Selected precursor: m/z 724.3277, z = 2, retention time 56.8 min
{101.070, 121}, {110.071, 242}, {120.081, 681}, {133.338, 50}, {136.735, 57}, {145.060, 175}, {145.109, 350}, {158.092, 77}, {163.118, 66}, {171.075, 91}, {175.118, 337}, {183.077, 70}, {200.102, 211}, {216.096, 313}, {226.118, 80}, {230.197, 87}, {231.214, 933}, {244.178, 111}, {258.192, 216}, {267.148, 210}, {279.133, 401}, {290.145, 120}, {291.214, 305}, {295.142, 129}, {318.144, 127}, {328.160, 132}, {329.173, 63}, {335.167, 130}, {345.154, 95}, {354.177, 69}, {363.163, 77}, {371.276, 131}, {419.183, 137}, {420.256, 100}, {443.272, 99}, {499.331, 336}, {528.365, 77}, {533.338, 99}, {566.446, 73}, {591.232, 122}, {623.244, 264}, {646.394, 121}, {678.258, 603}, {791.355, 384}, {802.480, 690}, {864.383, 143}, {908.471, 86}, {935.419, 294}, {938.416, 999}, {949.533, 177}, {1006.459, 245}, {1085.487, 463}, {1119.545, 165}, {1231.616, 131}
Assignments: 175.12 y1 +R; 290.15 y2 +D; 419.18 y3 +E; 591.23 y5 +GD; 678.26 y6 +S; 791.36 y7 +I; 938.42 y8 +F; 1085.49 y9 +F; 145.06 b2 +SG; 216.10 b3 +A; 363.16 b4 +F; 158.09 y1-NH3; 345.15 b4-H2O; 335.17 a4; 120.08 F immonium
Top candidate: SGAFFFISGDEDR [99%]
Mods: none
Chemical formula: C65H90N16O22
Monoisotopic mass: 1446.6416 Da
Error: -0.5 ppm
Share of listed intensity explained: 39%
Bonds covered: 10 of 12
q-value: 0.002
Measured neutral mass: 1446.641 Da

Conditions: The study's record names Triticum aestivum and Triticum turgidum subsp. durum. Recorded for this sample: material: wholemeal flour (grain); extract: total extractable protein (50% 1-propanol, Tris-HCl, DTT), tryptic peptides; itraq mix: control cultivar (114, 116) and ATI-silenced line (115, 117). The digestion used trypsin. Run on Q Exactive HF.